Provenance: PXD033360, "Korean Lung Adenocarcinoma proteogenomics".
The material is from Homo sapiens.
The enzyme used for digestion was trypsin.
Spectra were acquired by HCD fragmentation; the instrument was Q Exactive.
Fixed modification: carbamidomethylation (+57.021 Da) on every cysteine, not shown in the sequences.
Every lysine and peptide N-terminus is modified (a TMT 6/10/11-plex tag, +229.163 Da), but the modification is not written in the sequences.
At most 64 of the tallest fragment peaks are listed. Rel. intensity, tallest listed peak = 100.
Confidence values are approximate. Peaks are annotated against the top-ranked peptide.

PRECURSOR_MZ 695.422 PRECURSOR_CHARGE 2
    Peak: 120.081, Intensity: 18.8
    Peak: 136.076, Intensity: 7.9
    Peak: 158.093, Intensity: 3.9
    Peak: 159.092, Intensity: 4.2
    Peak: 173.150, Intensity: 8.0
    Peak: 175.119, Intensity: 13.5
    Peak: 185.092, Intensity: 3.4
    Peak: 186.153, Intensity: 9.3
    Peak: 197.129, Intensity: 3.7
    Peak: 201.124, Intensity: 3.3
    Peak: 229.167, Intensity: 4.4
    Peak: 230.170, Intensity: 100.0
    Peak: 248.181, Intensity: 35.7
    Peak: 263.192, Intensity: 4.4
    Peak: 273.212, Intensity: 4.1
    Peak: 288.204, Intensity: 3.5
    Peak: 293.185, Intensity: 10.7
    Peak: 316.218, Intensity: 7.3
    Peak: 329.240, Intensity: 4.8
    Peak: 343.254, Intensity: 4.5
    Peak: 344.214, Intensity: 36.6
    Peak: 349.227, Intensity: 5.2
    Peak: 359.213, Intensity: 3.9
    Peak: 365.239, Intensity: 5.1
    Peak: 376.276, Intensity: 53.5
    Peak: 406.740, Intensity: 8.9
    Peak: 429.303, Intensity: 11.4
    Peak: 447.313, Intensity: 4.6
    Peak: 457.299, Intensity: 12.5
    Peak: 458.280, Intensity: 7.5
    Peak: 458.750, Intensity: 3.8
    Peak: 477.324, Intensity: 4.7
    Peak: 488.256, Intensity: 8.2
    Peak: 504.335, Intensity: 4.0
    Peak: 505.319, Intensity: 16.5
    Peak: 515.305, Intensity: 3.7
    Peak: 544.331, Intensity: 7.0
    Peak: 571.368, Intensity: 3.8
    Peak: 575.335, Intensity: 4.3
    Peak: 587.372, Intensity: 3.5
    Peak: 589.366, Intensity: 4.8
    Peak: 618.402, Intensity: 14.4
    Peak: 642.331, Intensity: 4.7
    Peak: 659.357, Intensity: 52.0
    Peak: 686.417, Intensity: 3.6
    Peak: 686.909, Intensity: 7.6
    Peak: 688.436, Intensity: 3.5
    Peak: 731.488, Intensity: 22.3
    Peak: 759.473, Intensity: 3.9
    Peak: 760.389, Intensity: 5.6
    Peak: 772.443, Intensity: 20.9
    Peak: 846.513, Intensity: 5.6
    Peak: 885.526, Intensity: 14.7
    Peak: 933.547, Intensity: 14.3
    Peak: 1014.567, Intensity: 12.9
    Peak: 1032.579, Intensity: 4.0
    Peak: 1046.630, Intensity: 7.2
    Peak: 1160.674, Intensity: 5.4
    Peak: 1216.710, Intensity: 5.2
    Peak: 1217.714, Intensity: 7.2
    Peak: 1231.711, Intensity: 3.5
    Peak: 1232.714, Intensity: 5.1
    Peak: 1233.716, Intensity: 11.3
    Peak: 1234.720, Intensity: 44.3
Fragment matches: 230.170 is cleaved tag, 376.276 is y1, 659.357 is b4, 344.214 is b1, 731.488 is y4, 772.443 is b5, 505.319 is y2, 885.526 is b6, 618.402 is y3, 933.547 is y6, 1014.567 is b7, 457.299 is b2, 429.303 is a2, 686.909 is p-NH3²⁺, 316.218 is a1, 1046.630 is y7, 544.331 is b3, 846.513 is y5, 642.331 is b4-NH3, 515.305 is y7-NH3²⁺, 686.417 is p-H2O²⁺, 201.124 is internal LS
First choice: NLSDLLEK
Estimated confidence: 0.99
Other candidates: none
Mods: only the fixed ones
Monoisotopic mass: 1388.8281 Da
Order taken from the database: none